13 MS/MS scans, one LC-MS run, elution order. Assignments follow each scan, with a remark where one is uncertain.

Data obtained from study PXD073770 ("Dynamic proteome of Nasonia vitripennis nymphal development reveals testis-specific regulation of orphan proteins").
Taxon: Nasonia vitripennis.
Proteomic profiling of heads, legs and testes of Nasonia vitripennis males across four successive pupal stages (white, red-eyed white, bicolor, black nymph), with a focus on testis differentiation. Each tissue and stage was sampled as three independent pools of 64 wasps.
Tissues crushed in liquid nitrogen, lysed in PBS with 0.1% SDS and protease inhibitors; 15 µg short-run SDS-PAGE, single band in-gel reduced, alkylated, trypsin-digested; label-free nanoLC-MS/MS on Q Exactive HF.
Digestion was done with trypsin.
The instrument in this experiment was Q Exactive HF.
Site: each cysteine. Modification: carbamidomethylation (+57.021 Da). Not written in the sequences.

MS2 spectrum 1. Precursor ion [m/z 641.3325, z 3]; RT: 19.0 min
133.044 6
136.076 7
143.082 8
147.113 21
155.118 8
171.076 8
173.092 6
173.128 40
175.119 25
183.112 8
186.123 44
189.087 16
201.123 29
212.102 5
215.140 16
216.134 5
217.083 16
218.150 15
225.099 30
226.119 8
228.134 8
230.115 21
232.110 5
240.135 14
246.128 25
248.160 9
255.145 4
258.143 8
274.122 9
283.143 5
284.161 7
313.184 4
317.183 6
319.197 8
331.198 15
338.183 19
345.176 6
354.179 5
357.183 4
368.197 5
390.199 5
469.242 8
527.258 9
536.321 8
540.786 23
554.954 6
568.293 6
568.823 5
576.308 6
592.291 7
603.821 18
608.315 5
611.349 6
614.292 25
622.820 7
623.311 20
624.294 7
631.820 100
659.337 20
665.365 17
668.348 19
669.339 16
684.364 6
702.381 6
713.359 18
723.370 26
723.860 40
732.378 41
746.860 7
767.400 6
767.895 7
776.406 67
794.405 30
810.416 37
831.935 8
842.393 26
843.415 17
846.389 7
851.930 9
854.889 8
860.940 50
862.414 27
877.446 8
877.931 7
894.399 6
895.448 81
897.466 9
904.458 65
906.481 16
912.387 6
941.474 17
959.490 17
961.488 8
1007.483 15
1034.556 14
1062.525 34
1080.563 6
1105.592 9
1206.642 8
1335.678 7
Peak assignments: {"147.11": "y1", "173.13": "a2", "183.11": "b2-H2O", "201.12": "b2", "240.14": "int(TGV-H2O)", "248.16": "y2", "258.14": "int(TGV)", "284.16": "b3-H2O", "319.20": "y3", "345.18": "int(DTK)", "603.82": "y11 2+", "659.34": "y12-H2O 2+", "668.35": "y12 2+", "723.37": "y13-H2O 2+", "723.86": "y13-NH3 2+", "732.38": "y13 2+", "810.42": "y15 2+", "851.93": "y16-H2O 2+", "860.94": "y16 2+", "895.45": "y17-H2O 2+", "904.46": "y17 2+", "906.48": "y8", "1034.56": "y9", "1105.59": "y10", "1206.64": "y11", "1335.68": "y12"}
Shortlist:
1) ISTGVQETAQDTKDKATK at M+1: confident

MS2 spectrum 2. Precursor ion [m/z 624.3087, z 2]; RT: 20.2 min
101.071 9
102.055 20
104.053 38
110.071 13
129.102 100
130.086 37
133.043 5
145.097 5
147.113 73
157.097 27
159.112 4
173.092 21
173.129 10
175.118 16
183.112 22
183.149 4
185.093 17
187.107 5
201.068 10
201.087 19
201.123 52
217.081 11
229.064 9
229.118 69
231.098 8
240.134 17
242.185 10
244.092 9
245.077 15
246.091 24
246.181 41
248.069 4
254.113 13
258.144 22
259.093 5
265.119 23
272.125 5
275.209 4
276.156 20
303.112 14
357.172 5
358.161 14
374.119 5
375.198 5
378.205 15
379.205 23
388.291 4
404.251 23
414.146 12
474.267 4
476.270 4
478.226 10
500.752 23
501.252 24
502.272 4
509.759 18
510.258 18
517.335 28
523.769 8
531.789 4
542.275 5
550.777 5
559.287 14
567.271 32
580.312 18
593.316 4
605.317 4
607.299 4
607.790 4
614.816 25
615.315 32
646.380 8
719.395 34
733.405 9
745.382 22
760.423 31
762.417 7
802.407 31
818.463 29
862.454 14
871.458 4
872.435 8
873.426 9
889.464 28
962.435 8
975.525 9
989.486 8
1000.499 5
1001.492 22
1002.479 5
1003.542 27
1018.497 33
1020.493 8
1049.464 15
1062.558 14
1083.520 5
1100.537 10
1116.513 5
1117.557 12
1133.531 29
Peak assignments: {"102.06": "imm(E)", "129.10": "y1-H2O", "130.09": "y1-NH3", "147.11": "y1", "201.12": "a2", "229.12": "b2", "258.14": "y2-H2O", "276.16": "y2", "358.16": "b3", "374.12": "int(DEE)", "404.25": "y3", "500.75": "y8-H2O 2+", "501.25": "y8-H2O 2+ isotope", "509.76": "y8 2+", "510.26": "y8 2+ isotope", "517.34": "y4", "567.27": "y9 2+", "646.38": "y5", "760.42": "y6", "871.46": "y7-H2O", "872.44": "y7-NH3", "889.46": "y7", "1000.50": "y8-H2O", "1018.50": "y8", "1116.51": "y9-NH3", "1133.53": "y9"}
Shortlist:
1) LDEENELKEK at M+1: confident

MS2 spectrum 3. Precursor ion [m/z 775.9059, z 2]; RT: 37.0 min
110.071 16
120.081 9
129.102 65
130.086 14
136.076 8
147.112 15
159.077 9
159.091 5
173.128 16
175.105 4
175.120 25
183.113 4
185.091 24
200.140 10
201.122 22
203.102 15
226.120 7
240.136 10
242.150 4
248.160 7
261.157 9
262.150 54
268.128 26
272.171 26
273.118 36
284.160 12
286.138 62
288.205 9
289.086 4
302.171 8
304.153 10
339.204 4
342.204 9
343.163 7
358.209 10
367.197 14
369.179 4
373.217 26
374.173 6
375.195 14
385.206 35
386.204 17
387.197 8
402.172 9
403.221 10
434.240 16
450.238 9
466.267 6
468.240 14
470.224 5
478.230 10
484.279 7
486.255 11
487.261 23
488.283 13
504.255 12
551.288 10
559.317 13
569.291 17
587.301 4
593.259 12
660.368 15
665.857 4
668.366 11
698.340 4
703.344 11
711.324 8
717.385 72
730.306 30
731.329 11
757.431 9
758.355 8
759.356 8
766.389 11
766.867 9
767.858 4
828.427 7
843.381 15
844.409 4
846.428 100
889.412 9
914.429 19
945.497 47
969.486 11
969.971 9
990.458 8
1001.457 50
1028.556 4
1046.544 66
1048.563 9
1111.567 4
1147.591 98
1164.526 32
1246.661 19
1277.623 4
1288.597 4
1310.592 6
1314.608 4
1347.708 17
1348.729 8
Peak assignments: {"159.08": "int(GT)", "173.13": "int(TV-CO)", "175.11": "a2", "175.12": "y1", "183.11": "int(TV-H2O)", "185.09": "b2-H2O", "201.12": "int(TV)", "203.10": "b2", "272.17": "y2", "284.16": "int(TTV-H2O)", "286.14": "b3-H2O", "302.17": "int(TTV)", "304.15": "b3", "373.22": "y3", "385.21": "b4-H2O", "403.22": "b4", "486.26": "b5-H2O", "559.32": "y5", "587.30": "b6-H2O", "660.37": "y6", "717.39": "y7", "846.43": "y8", "945.50": "y9", "1046.54": "y10", "1147.59": "y11", "1246.66": "y12", "1347.71": "y13"}
Shortlist:
1) TTTVTTVEGTSVTPR at M+1: confident

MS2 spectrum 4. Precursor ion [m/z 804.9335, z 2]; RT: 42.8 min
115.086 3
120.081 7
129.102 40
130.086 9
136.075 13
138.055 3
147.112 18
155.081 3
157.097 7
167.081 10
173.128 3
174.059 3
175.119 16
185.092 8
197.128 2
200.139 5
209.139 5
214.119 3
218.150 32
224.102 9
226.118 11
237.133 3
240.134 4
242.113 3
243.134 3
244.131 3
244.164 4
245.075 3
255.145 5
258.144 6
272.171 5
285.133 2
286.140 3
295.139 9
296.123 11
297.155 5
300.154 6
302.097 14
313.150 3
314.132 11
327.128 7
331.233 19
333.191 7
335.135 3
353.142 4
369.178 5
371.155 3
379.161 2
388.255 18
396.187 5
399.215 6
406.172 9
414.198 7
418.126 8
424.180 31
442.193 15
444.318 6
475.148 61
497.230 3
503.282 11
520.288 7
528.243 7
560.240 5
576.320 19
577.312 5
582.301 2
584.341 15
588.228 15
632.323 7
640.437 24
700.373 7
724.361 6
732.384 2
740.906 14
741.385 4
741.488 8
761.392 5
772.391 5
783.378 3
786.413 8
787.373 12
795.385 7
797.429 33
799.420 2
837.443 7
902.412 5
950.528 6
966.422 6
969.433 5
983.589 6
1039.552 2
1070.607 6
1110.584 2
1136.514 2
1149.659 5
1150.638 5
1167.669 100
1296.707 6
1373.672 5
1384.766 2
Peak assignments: {"129.10": "y1-H2O", "130.09": "y1-NH3", "147.11": "y1", "200.14": "y2-H2O", "218.15": "y2", "224.10": "int(GPS-H2O)", "226.12": "b3", "242.11": "int(GPS)", "295.14": "b4-H2O", "296.12": "int(PSE-H2O)", "313.15": "b4", "314.13": "int(PSE)", "331.23": "y3", "371.16": "int(GPSE)", "414.20": "a5", "424.18": "b5-H2O", "442.19": "b5", "444.32": "y4", "528.24": "int(PSNQT)", "584.34": "y11 2+", "640.44": "y6", "732.38": "y14-NH3 2+", "740.91": "y14 2+", "741.49": "y7", "969.43": "b10", "983.59": "y9", "1070.61": "y10", "1149.66": "y11-H2O", "1150.64": "y11-NH3", "1167.67": "y11", "1296.71": "y12"}
Shortlist:
1) AGPSEPSNQTPVIIAK: confident

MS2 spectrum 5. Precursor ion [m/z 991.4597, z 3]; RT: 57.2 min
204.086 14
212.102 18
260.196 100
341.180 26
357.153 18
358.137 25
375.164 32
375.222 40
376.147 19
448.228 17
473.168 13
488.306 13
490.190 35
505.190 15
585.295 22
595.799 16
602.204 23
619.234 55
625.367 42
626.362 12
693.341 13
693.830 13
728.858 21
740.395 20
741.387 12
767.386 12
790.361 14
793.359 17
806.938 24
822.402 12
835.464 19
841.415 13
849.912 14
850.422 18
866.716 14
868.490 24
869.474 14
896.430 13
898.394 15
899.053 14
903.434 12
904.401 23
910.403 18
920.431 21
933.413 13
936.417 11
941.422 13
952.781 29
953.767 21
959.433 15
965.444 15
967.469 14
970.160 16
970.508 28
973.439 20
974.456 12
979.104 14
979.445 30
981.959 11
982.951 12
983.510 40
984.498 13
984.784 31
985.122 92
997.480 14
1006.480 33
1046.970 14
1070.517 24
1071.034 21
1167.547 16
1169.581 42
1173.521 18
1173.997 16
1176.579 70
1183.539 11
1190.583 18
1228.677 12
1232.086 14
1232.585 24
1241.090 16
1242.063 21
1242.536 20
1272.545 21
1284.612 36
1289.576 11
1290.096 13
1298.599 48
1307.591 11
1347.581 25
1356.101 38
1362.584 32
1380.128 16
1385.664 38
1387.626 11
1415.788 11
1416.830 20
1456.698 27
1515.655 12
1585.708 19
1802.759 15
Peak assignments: {"212.10": "b2", "260.20": "y2", "341.18": "int(PDK)", "357.15": "b3-H2O", "358.14": "b3-NH3", "375.16": "b3", "375.22": "y3", "376.15": "int(PYD)", "473.17": "b4-NH3", "488.31": "y4", "490.19": "b4", "505.19": "int(PYDE)", "585.30": "y9 2+", "602.20": "b5-NH3", "619.23": "b5", "625.37": "y5", "693.34": "y11 2+", "728.86": "y12 2+", "740.40": "y6", "793.36": "b14 2+", "841.42": "y14-NH3 2+", "849.91": "y14 2+", "868.49": "y7", "920.43": "y23 3+", "952.78": "y24 3+", "983.51": "y8", "984.78": "parent-H2O 3+", "985.12": "parent-NH3 3+", "997.48": "y17-H2O 2+", "1006.48": "y17 2+", "1070.52": "y18 2+", "1167.55": "y20-H2O 2+", "1169.58": "y9", "1173.52": "b20 2+", "1176.58": "y20 2+", "1232.09": "y21-H2O 2+", "1232.59": "y21-NH3 2+", "1241.09": "y21 2+", "1272.55": "b11", "1284.61": "y10", "1289.58": "b22-H2O 2+", "1290.10": "y22-NH3 2+", "1298.60": "b22 2+", "1347.58": "b23-NH3 2+", "1356.10": "b23 2+", "1380.13": "y23 2+", "1385.66": "y11", "1456.70": "y12", "1585.71": "b14"}
Shortlist:
1) NPYDEPDKPTDLEATDWDKDHIDLK at M+2: confident

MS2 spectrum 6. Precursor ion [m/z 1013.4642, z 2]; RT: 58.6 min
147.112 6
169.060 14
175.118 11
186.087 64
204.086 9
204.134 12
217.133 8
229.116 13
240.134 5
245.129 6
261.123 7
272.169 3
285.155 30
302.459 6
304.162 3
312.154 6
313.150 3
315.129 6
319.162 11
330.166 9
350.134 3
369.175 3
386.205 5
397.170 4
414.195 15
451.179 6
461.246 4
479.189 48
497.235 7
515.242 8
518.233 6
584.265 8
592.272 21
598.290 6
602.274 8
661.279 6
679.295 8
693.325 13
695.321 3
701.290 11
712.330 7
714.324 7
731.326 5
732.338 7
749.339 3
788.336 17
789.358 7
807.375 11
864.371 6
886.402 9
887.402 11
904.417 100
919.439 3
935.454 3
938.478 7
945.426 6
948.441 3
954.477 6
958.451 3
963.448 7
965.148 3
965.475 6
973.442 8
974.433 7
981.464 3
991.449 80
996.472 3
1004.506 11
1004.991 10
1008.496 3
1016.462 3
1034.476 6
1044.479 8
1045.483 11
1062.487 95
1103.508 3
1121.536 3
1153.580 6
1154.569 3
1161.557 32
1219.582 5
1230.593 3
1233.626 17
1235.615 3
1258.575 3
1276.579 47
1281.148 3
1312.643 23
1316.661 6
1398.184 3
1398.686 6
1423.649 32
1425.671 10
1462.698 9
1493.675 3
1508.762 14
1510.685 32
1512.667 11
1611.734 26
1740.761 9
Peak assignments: {"147.11": "y1", "169.06": "b2-NH3", "186.09": "b2", "204.13": "y2", "229.12": "int(VE)", "285.16": "b3", "312.15": "int(VET-H2O)", "313.15": "int(PNT)", "319.16": "y3", "330.17": "int(VET)", "350.13": "int(SFD)", "386.21": "a4", "397.17": "b4-NH3", "414.20": "b4", "451.18": "int(TSFD)", "479.19": "y4", "497.24": "b5-H2O", "515.24": "b5", "584.27": "b6-H2O", "592.27": "y5", "602.27": "b6", "693.33": "y6", "701.29": "int(PNTLCD)", "712.33": "y13 2+", "731.33": "b7-H2O", "749.34": "b7", "789.36": "y7-H2O", "807.38": "y7", "864.37": "b8", "886.40": "y8-H2O", "887.40": "y8-NH3", "904.42": "y8", "945.43": "b9-H2O", "963.45": "b9", "973.44": "y9-H2O", "974.43": "y9-NH3", "991.45": "y9", "1016.46": "b10-H2O", "1034.48": "b10", "1044.48": "y10-H2O", "1045.48": "y10-H2O isotope", "1062.49": "y10", "1103.51": "b11-H2O", "1161.56": "y11", "1258.58": "y12-H2O", "1276.58": "y12", "1423.65": "y13", "1493.68": "y14-NH3", "1510.69": "y14", "1611.73": "y15", "1740.76": "y16"}
Shortlist:
1) GQVETSFDVASPNTLCDGK at M+1: confident

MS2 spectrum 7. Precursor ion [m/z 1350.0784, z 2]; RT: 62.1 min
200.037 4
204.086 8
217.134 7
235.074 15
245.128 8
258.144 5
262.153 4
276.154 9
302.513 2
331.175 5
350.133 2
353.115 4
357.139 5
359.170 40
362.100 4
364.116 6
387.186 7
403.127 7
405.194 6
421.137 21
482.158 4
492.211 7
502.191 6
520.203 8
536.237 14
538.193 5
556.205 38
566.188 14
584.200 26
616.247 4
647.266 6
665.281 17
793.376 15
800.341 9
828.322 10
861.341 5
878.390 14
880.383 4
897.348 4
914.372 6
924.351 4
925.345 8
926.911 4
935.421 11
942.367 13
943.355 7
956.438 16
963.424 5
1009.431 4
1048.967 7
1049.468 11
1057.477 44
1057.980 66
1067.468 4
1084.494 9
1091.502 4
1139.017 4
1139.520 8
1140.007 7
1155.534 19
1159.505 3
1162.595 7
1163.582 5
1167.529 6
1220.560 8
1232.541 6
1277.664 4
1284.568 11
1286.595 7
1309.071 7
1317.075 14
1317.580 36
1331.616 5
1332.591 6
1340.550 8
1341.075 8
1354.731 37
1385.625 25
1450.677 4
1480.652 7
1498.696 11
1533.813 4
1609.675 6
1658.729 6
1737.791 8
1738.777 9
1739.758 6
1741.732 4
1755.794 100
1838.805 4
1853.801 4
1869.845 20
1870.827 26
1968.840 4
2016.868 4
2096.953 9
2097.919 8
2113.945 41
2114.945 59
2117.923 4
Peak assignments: {"217.13": "int(PF-CO)", "235.07": "b2", "245.13": "int(PF)", "258.14": "y2-H2O", "276.15": "y2", "350.13": "int(EGY)", "357.14": "b4-CH4SO", "359.17": "int(PFN)", "364.12": "b3", "387.19": "y3-H2O", "403.13": "b4-H2O", "405.19": "y3", "421.14": "b4", "492.21": "int(EAQY)", "520.20": "b5-CH4SO", "536.24": "y4", "556.21": "a5", "566.19": "b5-H2O", "584.20": "b5", "647.27": "y5-H2O", "665.28": "y5", "793.38": "y6", "828.32": "b7", "878.39": "y14 2+", "914.37": "a8", "924.35": "b8-H2O", "925.35": "b8-NH3", "926.91": "y15-NH3 2+", "935.42": "y15 2+", "942.37": "b8", "956.44": "y7", "1048.97": "y17-NH3 2+", "1049.47": "y17-NH3 2+ isotope", "1057.48": "y17 2+", "1057.98": "y17 2+ isotope", "1067.47": "y8-NH3", "1084.49": "y8", "1139.02": "y18 2+", "1139.52": "y18 2+ isotope", "1155.53": "y9", "1167.53": "y19 2+", "1284.57": "y10", "1317.08": "parent-CH4SO 2+", "1317.58": "parent-CH4SO 2+ isotope", "1340.55": "parent-NH3 2+", "1385.63": "y11", "1498.70": "y12", "1658.73": "y13", "1737.79": "y14-H2O", "1738.78": "y14-NH3", "1741.73": "b15", "1755.79": "y14", "1869.85": "y15", "2096.95": "y17-NH3", "2097.92": "b18-CH4SO", "2113.95": "y17", "2114.95": "y17 isotope"}
Shortlist:
1) SM[Oxidation]EGYPFNPCLTEAQYKEMEEK at M+2: confident

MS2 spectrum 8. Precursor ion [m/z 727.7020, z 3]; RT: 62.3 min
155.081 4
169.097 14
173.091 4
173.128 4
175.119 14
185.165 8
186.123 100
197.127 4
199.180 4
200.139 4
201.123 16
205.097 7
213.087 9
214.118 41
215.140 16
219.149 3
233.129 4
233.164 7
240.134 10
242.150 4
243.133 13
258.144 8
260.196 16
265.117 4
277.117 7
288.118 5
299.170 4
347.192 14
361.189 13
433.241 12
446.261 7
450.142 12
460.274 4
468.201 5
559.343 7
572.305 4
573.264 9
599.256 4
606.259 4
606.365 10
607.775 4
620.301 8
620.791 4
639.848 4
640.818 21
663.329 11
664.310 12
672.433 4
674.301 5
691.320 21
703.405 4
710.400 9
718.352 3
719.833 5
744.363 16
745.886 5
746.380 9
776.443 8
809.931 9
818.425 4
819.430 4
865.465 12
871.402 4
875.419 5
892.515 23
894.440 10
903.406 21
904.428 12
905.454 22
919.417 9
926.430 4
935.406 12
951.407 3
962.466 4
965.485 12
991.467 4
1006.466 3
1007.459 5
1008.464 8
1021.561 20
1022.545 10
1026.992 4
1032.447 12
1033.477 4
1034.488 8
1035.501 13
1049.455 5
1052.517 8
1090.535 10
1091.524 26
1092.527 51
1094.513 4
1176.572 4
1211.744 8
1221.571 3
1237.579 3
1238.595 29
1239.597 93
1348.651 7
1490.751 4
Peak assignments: {"200.14": "b2", "260.20": "y2", "446.26": "y4", "559.34": "y5", "639.85": "y11 2+", "663.33": "a5", "672.43": "y6", "674.30": "b5-NH3", "691.32": "b5", "745.89": "y13 2+", "892.52": "y8", "903.41": "b7", "991.47": "y16 2+", "1021.56": "y9", "1026.99": "y17 2+", "1032.45": "b8", "1490.75": "y13"}
Shortlist:
1) KACW[Dioxidation]IPDEKEGYLLGEIK: unlikely

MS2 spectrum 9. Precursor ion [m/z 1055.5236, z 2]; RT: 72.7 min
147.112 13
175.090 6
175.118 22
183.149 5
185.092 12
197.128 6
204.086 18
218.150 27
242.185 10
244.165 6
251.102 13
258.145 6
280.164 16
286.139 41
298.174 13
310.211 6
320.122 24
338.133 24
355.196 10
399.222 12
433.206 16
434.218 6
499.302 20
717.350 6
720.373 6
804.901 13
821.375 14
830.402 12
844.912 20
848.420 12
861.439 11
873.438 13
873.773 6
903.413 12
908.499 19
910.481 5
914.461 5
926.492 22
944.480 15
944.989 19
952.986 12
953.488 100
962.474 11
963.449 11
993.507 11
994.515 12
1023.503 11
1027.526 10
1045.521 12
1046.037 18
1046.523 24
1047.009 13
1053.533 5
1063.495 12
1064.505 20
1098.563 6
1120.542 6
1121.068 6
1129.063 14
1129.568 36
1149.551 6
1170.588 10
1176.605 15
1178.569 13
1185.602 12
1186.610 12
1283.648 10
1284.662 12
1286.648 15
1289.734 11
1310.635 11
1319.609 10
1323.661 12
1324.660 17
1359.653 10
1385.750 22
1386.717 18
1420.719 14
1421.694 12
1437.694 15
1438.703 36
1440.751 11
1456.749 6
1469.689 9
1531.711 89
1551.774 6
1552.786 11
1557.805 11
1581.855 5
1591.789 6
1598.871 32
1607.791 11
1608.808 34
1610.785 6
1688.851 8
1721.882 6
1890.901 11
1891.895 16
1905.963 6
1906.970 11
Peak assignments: {"147.11": "y1", "175.09": "a2", "218.15": "y2", "258.15": "int(SLG)", "286.14": "int(GIN[Deamidated])", "434.22": "y4", "804.90": "y14 2+", "830.40": "y7-H2O", "848.42": "y7", "861.44": "y15 2+", "914.46": "b9-H2O", "944.48": "y17-H2O 2+", "944.99": "y17-NH3 2+", "953.49": "y17 2+", "962.47": "y8", "1027.53": "b10-H2O", "1045.52": "b10", "1046.52": "b10 isotope", "1063.50": "y9", "1064.51": "y9 isotope", "1129.57": "b11-NH3", "1176.61": "y10", "1323.66": "y11", "1324.66": "y11 isotope", "1438.70": "y12", "1551.77": "y13", "1552.79": "y13 isotope", "1591.79": "y14-NH3", "1608.81": "y14", "1721.88": "y15", "1890.90": "b17", "1891.90": "b17 isotope", "1905.96": "y17", "1906.97": "y17 isotope"}
Shortlist:
1) AMPSLGIN[Deamidated]FLTNERETDAK at M+2: probable

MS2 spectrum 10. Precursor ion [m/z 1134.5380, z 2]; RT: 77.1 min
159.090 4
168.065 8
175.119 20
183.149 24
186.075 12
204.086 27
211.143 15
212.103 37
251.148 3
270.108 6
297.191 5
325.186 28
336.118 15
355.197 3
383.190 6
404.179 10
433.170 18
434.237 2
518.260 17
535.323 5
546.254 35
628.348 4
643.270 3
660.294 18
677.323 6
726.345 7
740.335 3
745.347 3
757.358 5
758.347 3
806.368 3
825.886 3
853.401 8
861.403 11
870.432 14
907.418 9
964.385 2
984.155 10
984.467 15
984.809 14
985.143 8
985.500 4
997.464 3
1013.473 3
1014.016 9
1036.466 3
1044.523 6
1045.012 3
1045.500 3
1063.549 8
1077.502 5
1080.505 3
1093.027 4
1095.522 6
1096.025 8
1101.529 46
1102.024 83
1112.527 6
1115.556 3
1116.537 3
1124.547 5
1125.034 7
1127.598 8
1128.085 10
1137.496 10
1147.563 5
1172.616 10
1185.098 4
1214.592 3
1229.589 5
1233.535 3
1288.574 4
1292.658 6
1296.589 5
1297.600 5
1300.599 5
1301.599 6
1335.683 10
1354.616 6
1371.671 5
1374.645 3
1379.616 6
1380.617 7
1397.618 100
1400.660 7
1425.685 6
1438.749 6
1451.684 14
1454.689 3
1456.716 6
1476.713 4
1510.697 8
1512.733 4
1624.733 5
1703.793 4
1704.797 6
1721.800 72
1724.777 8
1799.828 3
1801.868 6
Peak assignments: {"159.09": "imm(W)", "270.11": "int(GDP)", "325.19": "int(IPN)", "336.12": "b3", "383.19": "int(GDPI)", "433.17": "b4", "434.24": "y3", "518.26": "a5", "535.32": "int(PIPNI)", "546.25": "b5", "660.29": "y5-NH3", "677.32": "y5", "740.34": "b7-NH3", "757.36": "b7", "806.37": "y6", "853.40": "b8-NH3", "861.40": "y14 2+", "870.43": "b8", "907.42": "y7", "1036.47": "y8", "1112.53": "b10-H2O", "1125.03": "parent-H2O 2+", "1137.50": "y9", "1214.59": "b11-NH3", "1379.62": "y11-H2O", "1380.62": "y11-H2O isotope", "1397.62": "y11", "1510.70": "y12", "1624.73": "y13", "1703.79": "y14-H2O", "1704.80": "b15", "1721.80": "y14"}
Shortlist:
1) YGDPIPNIPYTETENETWK at M+1: confident

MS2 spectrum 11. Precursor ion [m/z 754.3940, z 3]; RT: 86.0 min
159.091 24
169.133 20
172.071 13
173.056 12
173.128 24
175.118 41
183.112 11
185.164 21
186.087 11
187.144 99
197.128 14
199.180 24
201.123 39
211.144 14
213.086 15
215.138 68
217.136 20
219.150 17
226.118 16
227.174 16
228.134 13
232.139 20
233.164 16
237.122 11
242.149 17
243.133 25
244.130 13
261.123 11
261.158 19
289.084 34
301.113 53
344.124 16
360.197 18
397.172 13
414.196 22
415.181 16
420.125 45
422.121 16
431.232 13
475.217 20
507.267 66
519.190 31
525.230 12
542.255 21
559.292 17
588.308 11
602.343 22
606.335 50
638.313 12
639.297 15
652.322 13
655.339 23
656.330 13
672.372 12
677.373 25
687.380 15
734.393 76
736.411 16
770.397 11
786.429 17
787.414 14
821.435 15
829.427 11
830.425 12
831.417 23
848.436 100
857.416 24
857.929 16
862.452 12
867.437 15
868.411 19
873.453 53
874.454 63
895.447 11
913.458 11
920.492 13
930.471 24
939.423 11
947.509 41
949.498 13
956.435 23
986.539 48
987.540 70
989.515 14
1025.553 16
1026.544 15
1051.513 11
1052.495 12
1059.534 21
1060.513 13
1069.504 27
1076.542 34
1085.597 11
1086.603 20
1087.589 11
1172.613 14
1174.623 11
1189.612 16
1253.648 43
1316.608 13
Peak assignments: {"173.06": "b2", "175.12": "y1", "228.13": "int(GAV)", "232.14": "y2", "301.11": "b3", "360.20": "y3", "397.17": "b4-NH3", "414.20": "b4", "415.18": "int(IGDE)", "507.27": "y4", "525.23": "b5-NH3", "542.26": "b5", "606.34": "y5", "638.31": "b6-NH3", "655.34": "b6", "677.37": "y6", "734.39": "y7", "831.42": "y8-NH3", "848.44": "y8", "930.47": "y9-NH3", "947.51": "y9", "956.44": "b9", "1051.51": "b10-H2O", "1052.50": "b10-NH3", "1059.53": "y10-NH3", "1069.50": "b10", "1076.54": "y10", "1172.61": "y11-NH3", "1189.61": "y11"}
Shortlist:
1) DGQLQIGDELLEVNGAVFQGR at M+3: confident

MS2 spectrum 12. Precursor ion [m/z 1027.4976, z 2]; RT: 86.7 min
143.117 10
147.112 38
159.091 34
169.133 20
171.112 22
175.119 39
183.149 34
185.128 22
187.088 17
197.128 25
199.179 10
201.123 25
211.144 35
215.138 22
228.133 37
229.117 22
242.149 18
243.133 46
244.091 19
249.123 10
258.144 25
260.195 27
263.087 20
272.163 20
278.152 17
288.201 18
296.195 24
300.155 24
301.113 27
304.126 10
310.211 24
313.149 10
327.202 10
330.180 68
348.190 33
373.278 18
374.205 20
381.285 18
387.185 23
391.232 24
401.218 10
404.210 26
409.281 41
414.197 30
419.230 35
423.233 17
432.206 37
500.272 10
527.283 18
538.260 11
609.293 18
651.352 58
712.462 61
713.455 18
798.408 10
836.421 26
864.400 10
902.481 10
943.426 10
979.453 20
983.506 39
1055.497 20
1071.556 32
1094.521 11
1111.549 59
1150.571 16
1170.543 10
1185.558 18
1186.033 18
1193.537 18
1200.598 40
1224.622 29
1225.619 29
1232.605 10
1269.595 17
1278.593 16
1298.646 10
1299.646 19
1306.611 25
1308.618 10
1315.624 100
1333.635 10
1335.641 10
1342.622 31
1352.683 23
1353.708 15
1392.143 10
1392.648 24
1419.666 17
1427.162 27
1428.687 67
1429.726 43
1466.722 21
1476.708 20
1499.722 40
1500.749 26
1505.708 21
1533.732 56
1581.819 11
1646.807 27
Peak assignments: {"159.09": "imm(W)", "175.12": "y1", "201.12": "a2", "229.12": "b2", "423.23": "y3", "538.26": "y4", "609.29": "y5", "836.42": "y7", "983.51": "y8", "1094.52": "y9-NH3", "1111.55": "y9", "1224.62": "y10", "1225.62": "y10 isotope", "1335.64": "y11-NH3", "1352.68": "y11", "1466.72": "y12"}
Shortlist:
1) LDDGWNQIQFNLADFTR at M+1: confident

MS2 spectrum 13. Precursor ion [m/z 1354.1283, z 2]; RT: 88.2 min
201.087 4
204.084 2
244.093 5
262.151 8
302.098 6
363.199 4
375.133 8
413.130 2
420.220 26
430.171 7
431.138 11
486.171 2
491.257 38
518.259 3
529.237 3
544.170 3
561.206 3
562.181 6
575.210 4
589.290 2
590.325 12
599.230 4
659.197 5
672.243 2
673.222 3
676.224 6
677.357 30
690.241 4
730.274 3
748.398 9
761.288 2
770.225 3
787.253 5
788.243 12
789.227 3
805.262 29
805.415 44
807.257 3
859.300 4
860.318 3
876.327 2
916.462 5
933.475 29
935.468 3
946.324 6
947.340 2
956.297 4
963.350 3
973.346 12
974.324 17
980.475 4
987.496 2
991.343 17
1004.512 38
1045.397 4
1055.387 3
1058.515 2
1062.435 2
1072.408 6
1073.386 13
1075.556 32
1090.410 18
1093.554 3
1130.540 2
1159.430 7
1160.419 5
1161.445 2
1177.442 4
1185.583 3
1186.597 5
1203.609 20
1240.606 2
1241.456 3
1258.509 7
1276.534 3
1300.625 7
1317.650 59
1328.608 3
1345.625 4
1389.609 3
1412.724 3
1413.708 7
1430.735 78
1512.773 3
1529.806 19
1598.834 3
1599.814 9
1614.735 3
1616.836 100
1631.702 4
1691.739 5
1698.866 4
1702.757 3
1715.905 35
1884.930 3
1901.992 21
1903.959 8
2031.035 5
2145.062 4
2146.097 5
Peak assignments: {"201.09": "int(AE)", "244.09": "int(NE)", "262.15": "y2", "302.10": "b3", "363.20": "y3", "375.13": "int(EMN)", "413.13": "b4-H2O", "420.22": "y4", "430.17": "int(NEW)", "431.14": "b4", "491.26": "y5", "529.24": "int(NEWV)", "544.17": "b5-H2O", "562.18": "b5", "590.33": "y6", "659.20": "b6-NH3", "676.22": "b6", "677.36": "y7", "748.40": "y8", "787.25": "b7-H2O", "788.24": "b7-NH3", "805.26": "b7", "805.42": "y9", "933.48": "y10", "963.35": "a8", "974.32": "b8-NH3", "991.34": "b8", "1004.51": "y11", "1058.52": "y12-NH3", "1072.41": "b9-H2O", "1073.39": "b9-NH3", "1075.56": "y12", "1090.41": "b9", "1159.43": "b10-H2O", "1160.42": "b10-NH3", "1177.44": "b10", "1203.61": "y13", "1258.51": "b11-H2O", "1300.63": "y14-NH3", "1317.65": "y14", "1389.61": "b12", "1412.72": "y15-H2O", "1413.71": "y15-NH3", "1430.74": "y15", "1512.77": "y16-NH3", "1529.81": "y16", "1598.83": "y17-H2O", "1599.81": "y17-NH3", "1616.84": "y17", "1631.70": "b14", "1698.87": "y18-NH3", "1715.91": "y18", "1901.99": "y19", "2031.04": "y20", "2145.06": "y21"}
Shortlist:
1) DDAEMNEWVSVLNQAAQGASVAGTSR at M+1: confident